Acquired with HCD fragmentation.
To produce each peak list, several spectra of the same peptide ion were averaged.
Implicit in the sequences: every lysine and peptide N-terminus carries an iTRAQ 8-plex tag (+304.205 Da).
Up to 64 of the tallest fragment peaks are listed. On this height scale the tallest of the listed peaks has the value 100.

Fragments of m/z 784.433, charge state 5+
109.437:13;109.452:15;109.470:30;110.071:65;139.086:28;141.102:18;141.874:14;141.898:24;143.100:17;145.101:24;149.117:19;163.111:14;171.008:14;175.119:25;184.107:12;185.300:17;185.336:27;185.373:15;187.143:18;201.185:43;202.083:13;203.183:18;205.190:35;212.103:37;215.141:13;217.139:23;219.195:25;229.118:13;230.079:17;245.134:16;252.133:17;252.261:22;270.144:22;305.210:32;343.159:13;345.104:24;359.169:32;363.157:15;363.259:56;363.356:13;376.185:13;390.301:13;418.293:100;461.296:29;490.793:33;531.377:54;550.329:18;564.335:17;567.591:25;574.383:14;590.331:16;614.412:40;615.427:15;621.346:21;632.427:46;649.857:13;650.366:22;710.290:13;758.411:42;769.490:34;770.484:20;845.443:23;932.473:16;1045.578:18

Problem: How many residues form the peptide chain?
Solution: The peptide is 30 residues long.

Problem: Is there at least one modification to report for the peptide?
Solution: No, there is none to report.

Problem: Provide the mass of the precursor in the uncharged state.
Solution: Mass (neutral) 3917.129 Da, computed as (m/z − 1.00728) × 5.

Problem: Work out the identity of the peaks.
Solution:
- 175.12: y1+
- 376.19: y3+
- 590.33: y5+
- 758.41: y7+
- 845.44: y8+
- 932.47: y9+
- 418.29: b1+
- 531.38: b2+
- 632.43: b3+
- 769.49: b4+
- 490.79: b6++
- 564.34: b7++
- 621.35: b8++
- 649.86: b9++
- 359.17: y3-NH3+
- 614.41: b3-H2O+
- 390.30: a1+
- 184.11: int. PN-CO
- 187.14: int. IT-CO
- 202.08: int. NS
- 212.10: int. PN
- 215.14: int. IT
- 217.14: int. IM-CO
- 229.12: int. LD
- 230.08: int. DN
- 245.13: int. IM
- 252.13: int. PAT-H2O
- 270.14: int. PAT
- 343.16: int. LDN
- 345.10: int. DND
- 110.07: imm. H
- 305.21: tag ion
- 770.48: b4+ iso1

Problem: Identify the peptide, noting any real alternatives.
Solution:
  IITHPNFNGNTLDNDIMLIKLSSPATLNSR (prob. 99%)

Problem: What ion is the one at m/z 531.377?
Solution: m/z: 531.377 | Ion: b2+ | Description: the first 2 residues (II), charge 1+

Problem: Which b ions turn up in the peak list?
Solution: b1, b2, b3, b4, b6, b7, b8 and b9.

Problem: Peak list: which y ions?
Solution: y1, y3, y5, y7, y8 and y9.